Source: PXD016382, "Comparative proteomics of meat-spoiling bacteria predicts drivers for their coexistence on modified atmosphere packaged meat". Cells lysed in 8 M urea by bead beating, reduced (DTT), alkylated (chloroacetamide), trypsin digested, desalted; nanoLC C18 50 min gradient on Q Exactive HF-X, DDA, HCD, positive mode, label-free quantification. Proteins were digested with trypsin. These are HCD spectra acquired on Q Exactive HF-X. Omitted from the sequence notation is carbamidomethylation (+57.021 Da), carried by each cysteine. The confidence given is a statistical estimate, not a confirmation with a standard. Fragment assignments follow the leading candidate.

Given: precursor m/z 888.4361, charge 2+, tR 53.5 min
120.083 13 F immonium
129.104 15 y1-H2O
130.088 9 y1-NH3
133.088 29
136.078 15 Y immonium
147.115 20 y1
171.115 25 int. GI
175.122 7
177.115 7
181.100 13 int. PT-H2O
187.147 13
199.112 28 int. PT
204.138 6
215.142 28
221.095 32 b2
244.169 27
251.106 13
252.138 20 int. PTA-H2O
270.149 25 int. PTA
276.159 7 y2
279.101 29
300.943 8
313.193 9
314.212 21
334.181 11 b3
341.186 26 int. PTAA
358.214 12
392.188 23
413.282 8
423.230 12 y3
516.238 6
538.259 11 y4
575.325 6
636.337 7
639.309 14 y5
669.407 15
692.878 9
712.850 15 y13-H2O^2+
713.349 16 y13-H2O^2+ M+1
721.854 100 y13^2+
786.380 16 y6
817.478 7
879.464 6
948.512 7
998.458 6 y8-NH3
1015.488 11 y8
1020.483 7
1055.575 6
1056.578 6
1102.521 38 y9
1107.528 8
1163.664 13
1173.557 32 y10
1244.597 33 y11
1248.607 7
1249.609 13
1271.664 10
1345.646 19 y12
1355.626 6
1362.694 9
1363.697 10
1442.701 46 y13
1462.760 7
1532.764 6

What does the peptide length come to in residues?
Peptide length = 16 residues.

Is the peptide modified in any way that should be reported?
No modifications to list.

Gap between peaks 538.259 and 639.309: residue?
A difference of 101.050 is observed; it matches threonine (T), residue mass 101.048.

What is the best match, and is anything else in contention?
YGIPTAASQTFTDFEK
Reliability: fairly high

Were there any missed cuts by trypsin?
No missed sites.

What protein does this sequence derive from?
Phosphoribosylamine--glycine ligase (purD, A0A1D2LE71, Brochothrix thermosphacta), residues 114 to 129.

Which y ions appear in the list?
y1, y2, y3, y4, y5, y6, y8, y9, y10, y11, y12 and y13.

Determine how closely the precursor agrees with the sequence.
Theoretical m/z 888.4280; mass error +9.2 ppm.